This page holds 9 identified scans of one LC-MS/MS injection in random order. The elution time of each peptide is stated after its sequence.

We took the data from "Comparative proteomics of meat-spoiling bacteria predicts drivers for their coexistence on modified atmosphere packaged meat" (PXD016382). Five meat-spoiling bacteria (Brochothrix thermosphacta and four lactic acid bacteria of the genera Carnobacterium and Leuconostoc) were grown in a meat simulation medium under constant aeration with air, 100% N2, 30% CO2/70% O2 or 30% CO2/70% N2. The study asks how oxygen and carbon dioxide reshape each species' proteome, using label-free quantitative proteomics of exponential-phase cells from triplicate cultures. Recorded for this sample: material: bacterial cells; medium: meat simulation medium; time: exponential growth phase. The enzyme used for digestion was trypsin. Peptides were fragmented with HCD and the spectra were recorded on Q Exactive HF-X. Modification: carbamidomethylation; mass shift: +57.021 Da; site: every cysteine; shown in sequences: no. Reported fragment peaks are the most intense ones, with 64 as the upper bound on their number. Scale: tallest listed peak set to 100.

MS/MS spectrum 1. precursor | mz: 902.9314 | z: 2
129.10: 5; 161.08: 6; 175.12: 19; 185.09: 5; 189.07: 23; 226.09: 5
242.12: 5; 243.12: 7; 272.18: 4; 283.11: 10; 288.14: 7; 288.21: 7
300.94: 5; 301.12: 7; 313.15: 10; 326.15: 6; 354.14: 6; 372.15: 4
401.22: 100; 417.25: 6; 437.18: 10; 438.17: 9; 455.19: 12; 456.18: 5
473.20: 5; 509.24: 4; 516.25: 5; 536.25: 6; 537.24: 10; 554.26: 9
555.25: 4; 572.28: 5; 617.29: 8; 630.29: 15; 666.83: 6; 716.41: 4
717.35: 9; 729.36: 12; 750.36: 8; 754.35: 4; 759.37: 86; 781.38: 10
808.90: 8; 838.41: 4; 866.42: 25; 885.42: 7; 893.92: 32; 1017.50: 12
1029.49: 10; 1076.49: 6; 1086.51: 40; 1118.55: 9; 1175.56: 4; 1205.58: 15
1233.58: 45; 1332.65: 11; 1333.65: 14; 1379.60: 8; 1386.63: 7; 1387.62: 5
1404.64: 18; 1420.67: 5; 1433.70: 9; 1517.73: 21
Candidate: ENGATVFGYHVNDPER [very high, 99%]
Ion assignments: {"y1 +R": 175.12, "y3 +PE": 401.22, "y4 +D": 516.25, "y5 +N": 630.29, "y6 +V": 729.36, "y7 +H": 866.42, "y8 +Y": 1029.49, "y9 +G": 1086.51, "y10 +F": 1233.58, "y10++": 617.29, "y11 +V": 1332.65, "y11++": 666.83, "y12 +T": 1433.70, "y12++": 717.35, "y14++ +GA": 781.38, "y15++ +N": 838.41, "b3 +ENG": 301.12, "b4 +A": 372.15, "b5 +T": 473.20, "b10": 1076.49, "b11 +V": 1175.56, "b13 +ND": 1404.64, "b2-H2O": 226.09, "b3-H2O": 283.11, "b4-H2O": 354.14, "b5-H2O": 455.19, "b5-NH3": 456.18, "b6-H2O": 554.26, "b6-NH3": 555.25, "b13-H2O": 1386.63, "b13-NH3": 1387.62, "parent-H2O++": 893.92, "y11 13C": 1333.65}
tR = 43.8 min

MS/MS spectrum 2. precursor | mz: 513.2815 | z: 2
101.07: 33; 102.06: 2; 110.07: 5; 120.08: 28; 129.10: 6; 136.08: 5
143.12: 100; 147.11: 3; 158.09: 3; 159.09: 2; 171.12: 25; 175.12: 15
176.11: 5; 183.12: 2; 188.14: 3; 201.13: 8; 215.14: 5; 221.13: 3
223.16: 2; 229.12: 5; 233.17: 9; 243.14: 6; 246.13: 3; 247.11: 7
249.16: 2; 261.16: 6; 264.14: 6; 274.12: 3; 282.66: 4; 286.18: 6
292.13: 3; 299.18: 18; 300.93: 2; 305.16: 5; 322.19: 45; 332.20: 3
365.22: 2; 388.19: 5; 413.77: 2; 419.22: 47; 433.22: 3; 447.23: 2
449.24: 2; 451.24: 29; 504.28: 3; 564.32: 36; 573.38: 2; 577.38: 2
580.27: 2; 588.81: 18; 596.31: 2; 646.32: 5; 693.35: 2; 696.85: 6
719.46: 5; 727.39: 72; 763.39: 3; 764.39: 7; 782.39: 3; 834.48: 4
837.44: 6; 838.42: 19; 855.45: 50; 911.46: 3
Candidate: GIQYLEFR [very high, 99%]
Ion assignments: {"y1 +R": 175.12, "y2 +F": 322.19, "y3 +E": 451.24, "y4 +L": 564.32, "y4++": 282.66, "y5 +Y": 727.39, "y6 +Q": 855.45, "b2 +GI": 171.12, "b3 +Q": 299.18, "y1-NH3": 158.09, "y2-NH3": 305.16, "y3-H2O": 433.22, "y6-H2O": 837.44, "y6-NH3": 838.42, "y6-H2O++": 419.22, "a2": 143.12, "parent-H2O++": 504.28, "int(LE-CO)": 215.14, "int(LE)": 243.14, "int(QY-CO)": 264.14, "int(QY)": 292.13, "imm. Q": 101.07, "imm. E": 102.06, "imm. F": 120.08, "imm. Y": 136.08}
tR = 49.7 min

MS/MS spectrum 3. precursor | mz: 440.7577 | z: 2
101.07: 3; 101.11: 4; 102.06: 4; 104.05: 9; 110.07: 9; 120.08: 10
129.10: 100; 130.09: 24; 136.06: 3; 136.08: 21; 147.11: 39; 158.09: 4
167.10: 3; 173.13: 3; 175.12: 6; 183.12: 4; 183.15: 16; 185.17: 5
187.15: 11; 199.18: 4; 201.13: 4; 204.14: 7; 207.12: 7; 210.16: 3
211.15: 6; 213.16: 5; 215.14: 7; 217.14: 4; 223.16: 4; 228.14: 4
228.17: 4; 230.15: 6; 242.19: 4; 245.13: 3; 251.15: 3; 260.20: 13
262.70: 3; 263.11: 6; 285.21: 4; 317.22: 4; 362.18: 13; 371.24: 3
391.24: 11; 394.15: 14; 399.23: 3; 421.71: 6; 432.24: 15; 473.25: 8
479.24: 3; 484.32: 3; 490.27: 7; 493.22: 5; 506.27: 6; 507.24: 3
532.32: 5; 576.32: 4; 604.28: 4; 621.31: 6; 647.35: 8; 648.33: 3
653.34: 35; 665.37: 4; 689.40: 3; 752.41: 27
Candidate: KVFDMIK [very high, 99%]
Ion assignments: {"y1 +K": 147.11, "y2 +I": 260.20, "y3 +M": 391.24, "y4 +D": 506.27, "y5 +F": 653.34, "y6 +V": 752.41, "b2 +KV": 228.17, "b4 +FD": 490.27, "b5 +M": 621.31, "y1-H2O": 129.10, "y1-NH3": 130.09, "y2-H2O": 242.19, "b2-H2O": 210.16, "b2-NH3": 211.15, "b4-NH3": 473.25, "b5-NH3": 604.28, "a1": 101.11, "parent-NH3++": 432.24, "int(VFD)": 362.18, "int(FDM)": 394.15, "int(VFDM)": 493.22, "int(FDMI)": 507.24, "imm. M": 104.05, "imm. F": 120.08}
tR = 39.6 min

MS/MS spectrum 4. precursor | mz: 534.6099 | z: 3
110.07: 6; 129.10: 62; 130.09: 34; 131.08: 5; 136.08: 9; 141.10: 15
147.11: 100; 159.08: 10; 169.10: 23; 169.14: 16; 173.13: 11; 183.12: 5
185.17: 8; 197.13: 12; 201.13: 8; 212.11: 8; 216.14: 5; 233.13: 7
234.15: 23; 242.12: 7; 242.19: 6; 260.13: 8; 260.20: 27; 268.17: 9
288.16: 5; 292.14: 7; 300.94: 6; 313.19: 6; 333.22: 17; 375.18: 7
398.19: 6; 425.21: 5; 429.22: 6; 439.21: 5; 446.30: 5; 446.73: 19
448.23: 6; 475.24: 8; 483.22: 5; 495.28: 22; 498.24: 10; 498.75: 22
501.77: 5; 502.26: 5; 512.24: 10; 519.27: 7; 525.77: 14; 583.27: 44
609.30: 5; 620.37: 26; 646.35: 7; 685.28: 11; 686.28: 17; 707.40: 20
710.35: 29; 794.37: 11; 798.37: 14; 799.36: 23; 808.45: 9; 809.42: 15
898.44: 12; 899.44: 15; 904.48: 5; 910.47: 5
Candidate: M[Oxidation]IHNAPNTSSSIVSK [very high, 99%]
Ion assignments: {"y1 +K": 147.11, "y2 +S": 234.15, "y3 +V": 333.22, "y4 +I": 446.30, "y6 +SS": 620.37, "y7 +S": 707.40, "y8 +T": 808.45, "b3 +M[Oxidation]IH": 398.19, "b4 +N": 512.24, "b5 +A": 583.27, "b5++": 292.14, "b7 +PN": 794.37, "y1-H2O": 129.10, "y1-NH3": 130.09, "y2-H2O": 216.14, "y9-H2O": 904.48, "y10-NH3++": 501.77, "b2-CH4SO": 197.13, "b5-CH4SO": 519.27, "b8-H2O++": 439.21, "a2": 233.13, "int(SSI)": 288.16, "imm. H": 110.07}
Likely also present: TGTVTM[Oxidation]DVTK, charge 2, m/z 534.77; its peaks: b2 159.08, b3 260.13, y5 609.30, y6 710.35, y7 809.42, y8 910.47
tR = 28.6 min

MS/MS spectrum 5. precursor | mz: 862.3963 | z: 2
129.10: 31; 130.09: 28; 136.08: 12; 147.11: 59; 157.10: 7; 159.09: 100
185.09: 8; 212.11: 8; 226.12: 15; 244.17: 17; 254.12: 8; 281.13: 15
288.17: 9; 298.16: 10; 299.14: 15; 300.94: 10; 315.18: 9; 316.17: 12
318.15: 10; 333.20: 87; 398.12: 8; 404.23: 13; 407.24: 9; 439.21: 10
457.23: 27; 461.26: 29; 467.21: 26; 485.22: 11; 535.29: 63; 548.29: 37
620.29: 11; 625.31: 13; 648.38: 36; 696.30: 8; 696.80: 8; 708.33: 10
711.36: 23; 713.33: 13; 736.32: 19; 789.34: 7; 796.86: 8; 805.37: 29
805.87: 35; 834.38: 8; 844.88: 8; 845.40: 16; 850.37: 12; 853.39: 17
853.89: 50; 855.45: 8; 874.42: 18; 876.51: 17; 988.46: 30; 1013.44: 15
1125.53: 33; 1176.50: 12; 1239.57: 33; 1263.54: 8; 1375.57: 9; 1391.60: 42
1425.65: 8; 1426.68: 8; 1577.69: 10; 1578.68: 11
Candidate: GGPSWNHNYYSGAWK [very high, 99%]
Ion assignments: {"y1 +K": 147.11, "y2 +W": 333.20, "y3 +A": 404.23, "y4 +G": 461.26, "y5 +S": 548.29, "y6 +Y": 711.36, "y7 +Y": 874.42, "y8 +N": 988.46, "y9 +H": 1125.53, "y10 +N": 1239.57, "y10++": 620.29, "y11 +W": 1425.65, "y11++": 713.33, "y13++ +PS": 805.37, "b3 +GGP": 212.11, "b4 +S": 299.14, "b5 +W": 485.22, "b7 +NH": 736.32, "b8 +N": 850.37, "b9 +Y": 1013.44, "b10 +Y": 1176.50, "b11 +S": 1263.54, "b13 +GA": 1391.60, "b13++": 696.30, "b14 +W": 1577.69, "b14++": 789.34, "y1-H2O": 129.10, "y1-NH3": 130.09, "y2-H2O": 315.18, "y2-NH3": 316.17, "y13-NH3++": 796.86, "b4-H2O": 281.13, "b5-H2O": 467.21, "a7": 708.33, "parent-H2O++": 853.39, "parent-NH3++": 853.89, "int(PS-CO)": 157.10, "int(PS)": 185.09, "imm. Y": 136.08, "imm. W": 159.09, "b13++ 13C": 696.80, "y13++ 13C": 805.87, "b14 13C": 1578.68}
tR = 42.3 min

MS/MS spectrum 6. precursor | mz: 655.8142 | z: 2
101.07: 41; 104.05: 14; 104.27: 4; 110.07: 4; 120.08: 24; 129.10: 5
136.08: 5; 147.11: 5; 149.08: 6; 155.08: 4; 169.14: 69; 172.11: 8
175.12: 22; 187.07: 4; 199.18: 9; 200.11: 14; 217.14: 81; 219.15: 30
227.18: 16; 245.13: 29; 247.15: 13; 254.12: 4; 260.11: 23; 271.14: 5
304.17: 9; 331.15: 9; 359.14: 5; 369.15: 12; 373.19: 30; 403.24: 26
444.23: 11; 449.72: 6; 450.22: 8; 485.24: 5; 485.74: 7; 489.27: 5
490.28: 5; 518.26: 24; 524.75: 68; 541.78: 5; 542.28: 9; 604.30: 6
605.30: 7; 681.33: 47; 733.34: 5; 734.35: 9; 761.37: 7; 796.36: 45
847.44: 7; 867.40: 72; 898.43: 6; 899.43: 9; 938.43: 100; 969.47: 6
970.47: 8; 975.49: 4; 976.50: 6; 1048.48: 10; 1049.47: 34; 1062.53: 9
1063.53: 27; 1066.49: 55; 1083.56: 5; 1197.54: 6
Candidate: LMQAADYDVER [very high, 99%]
Ion assignments: {"y1 +R": 175.12, "y2 +E": 304.17, "y3 +V": 403.24, "y4 +D": 518.26, "y5 +Y": 681.33, "y6 +D": 796.36, "y7 +A": 867.40, "y8 +A": 938.43, "y9 +Q": 1066.49, "y10 +M": 1197.54, "b2 +LM": 245.13, "b3 +Q": 373.19, "b4 +A": 444.23, "y9-H2O": 1048.48, "y9-NH3": 1049.47, "y9-H2O++": 524.75, "a2": 217.14, "int(QA-CO)": 172.11, "int(AD)": 187.07, "int(QA)": 200.11, "int(MQ)": 260.11, "int(QAA)": 271.14, "int(MQA)": 331.15, "imm. Q": 101.07, "imm. M": 104.05, "imm. Y": 136.08}
tR = 38.5 min

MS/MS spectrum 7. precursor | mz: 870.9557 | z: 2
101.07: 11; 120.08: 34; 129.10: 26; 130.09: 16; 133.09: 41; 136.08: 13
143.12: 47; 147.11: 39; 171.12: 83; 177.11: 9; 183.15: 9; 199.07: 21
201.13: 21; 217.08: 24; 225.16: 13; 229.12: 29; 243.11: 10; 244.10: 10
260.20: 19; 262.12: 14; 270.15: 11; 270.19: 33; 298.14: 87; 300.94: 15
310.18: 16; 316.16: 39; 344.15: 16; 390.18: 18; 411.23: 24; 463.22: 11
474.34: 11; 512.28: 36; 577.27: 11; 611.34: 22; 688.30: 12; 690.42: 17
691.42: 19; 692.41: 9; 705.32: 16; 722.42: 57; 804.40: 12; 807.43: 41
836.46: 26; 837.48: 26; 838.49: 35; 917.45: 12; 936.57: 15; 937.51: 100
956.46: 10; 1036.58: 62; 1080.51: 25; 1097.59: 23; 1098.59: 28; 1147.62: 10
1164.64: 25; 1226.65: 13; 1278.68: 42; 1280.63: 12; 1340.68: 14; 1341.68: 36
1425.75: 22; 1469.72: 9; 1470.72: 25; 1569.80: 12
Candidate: DTVFNQVTNPLTTYK [very high, 99%]
Ion assignments: {"y1 +K": 147.11, "y2 +Y": 310.18, "y3 +T": 411.23, "y4 +T": 512.28, "y6 +PL": 722.42, "y7 +N": 836.46, "y8 +T": 937.51, "y9 +V": 1036.58, "y10 +Q": 1164.64, "y11 +N": 1278.68, "y12 +F": 1425.75, "b2 +DT": 217.08, "b3 +V": 316.16, "b4 +F": 463.22, "b5 +N": 577.27, "b6 +Q": 705.32, "b7 +V": 804.40, "y1-H2O": 129.10, "y1-NH3": 130.09, "y10-NH3": 1147.62, "b2-H2O": 199.07, "b3-H2O": 298.14, "b6-NH3": 688.30, "int(TV)": 201.13, "int(NQ)": 243.11, "int(FN)": 262.12, "int(FNQ)": 390.18, "imm. Q": 101.07, "imm. F": 120.08, "imm. Y": 136.08}
tR = 54.4 min

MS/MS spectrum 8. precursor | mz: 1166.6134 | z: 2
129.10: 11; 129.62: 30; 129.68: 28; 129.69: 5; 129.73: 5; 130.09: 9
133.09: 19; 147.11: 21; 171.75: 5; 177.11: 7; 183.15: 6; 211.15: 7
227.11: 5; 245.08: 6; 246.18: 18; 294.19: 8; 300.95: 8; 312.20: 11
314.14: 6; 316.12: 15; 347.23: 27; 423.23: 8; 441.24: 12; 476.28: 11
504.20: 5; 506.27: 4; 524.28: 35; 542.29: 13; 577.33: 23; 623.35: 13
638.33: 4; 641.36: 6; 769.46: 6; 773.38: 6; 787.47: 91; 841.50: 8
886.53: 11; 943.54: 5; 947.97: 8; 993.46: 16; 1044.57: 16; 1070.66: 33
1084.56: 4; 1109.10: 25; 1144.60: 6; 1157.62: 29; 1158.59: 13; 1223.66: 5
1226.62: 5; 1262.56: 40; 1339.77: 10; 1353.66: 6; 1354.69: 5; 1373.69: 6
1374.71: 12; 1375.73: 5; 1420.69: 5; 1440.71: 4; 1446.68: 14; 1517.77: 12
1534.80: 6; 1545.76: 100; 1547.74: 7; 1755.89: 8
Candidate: DEAMSFGVRPGDAIVPLTETVK [very high, 99%]
Ion assignments: {"y1 +K": 147.11, "y2 +V": 246.18, "y3 +T": 347.23, "y4 +E": 476.28, "y5 +T": 577.33, "y7 +PL": 787.47, "y8 +V": 886.53, "y10 +AI": 1070.66, "y13 +PGD": 1339.77, "y18++": 943.54, "y20++ +AM": 1044.57, "y21++ +E": 1109.10, "b2 +DE": 245.08, "b3 +A": 316.12, "b9": 993.46, "b12 +PGD": 1262.56, "b14 +AI": 1446.68, "b15 +V": 1545.76, "b15++": 773.38, "b17 +PL": 1755.89, "y1-H2O": 129.10, "y1-NH3": 130.09, "y7-H2O": 769.46, "b21-H2O++": 1084.56, "a15": 1517.77, "parent-H2O++": 1157.62, "int(PL-CO)": 183.15, "int(PL)": 211.15, "int(PLT-H2O)": 294.19, "int(PLT)": 312.20, "int(PLTE)": 441.24, "int(PLTET)": 542.29, "int(PLTETV)": 641.36}
tR = 56.1 min

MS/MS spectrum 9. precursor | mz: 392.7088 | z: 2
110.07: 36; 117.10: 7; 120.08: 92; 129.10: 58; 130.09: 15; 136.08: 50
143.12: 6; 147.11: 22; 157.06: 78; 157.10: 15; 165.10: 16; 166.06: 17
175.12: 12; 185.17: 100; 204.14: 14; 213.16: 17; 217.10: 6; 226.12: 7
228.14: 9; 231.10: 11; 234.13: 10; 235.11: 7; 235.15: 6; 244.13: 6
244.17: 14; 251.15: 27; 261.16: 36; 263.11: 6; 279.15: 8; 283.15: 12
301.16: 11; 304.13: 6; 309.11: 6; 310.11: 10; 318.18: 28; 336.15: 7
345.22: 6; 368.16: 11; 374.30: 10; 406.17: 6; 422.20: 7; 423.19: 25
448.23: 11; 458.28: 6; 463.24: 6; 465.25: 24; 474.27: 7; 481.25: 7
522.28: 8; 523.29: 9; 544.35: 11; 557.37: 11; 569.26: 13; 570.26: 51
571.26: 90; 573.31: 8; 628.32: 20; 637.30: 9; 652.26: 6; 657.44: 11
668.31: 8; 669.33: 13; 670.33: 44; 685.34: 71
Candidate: VGYFNGK [very high, 99%]
Ion assignments: {"y1 +K": 147.11, "y2 +G": 204.14, "y3 +N": 318.18, "y4 +F": 465.25, "y5 +Y": 628.32, "y6 +G": 685.34, "b2 +VG": 157.10, "y1-NH3": 130.09, "y3-NH3": 301.16, "y4-NH3": 448.23, "y6-NH3": 668.31, "a2": 129.10, "int(GYF)": 368.16, "imm. F": 120.08, "imm. Y": 136.08}
tR = 32.6 min